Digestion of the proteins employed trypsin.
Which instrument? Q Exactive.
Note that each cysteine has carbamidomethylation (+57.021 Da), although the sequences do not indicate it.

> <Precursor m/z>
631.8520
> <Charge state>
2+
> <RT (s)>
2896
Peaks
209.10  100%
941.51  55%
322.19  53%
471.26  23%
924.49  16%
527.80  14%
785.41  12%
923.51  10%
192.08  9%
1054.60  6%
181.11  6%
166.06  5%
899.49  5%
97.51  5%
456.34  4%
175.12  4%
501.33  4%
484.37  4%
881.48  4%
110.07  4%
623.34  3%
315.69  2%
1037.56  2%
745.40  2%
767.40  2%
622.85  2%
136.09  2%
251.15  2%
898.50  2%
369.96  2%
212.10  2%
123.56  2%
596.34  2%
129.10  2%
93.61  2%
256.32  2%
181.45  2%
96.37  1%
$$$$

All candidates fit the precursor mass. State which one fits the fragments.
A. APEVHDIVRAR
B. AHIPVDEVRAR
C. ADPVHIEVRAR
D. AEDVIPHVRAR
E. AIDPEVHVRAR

Choice B (AHIPVDEVRAR). Matched b and y fragment ions: 3 for A, 11 for B, 4 for C, 3 for D and 3 for E.

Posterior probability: 99%
Labelled peaks: imm H (110.07), y1+ (175.12), a2+ (181.11), b2+ (209.10), HI internal (251.15), y5++ (315.69), b3+ (322.19), y8++ (471.26), y4+ (501.33), y9++ (527.80), y10++ (596.34), precursor-H2O++ (622.85), precursor-NH3++ (623.34), y6+ (745.40), y8-H2O+ (923.51), y8-NH3+ (924.49), y8+ (941.51), y9-NH3+ (1037.56), y9+ (1054.60)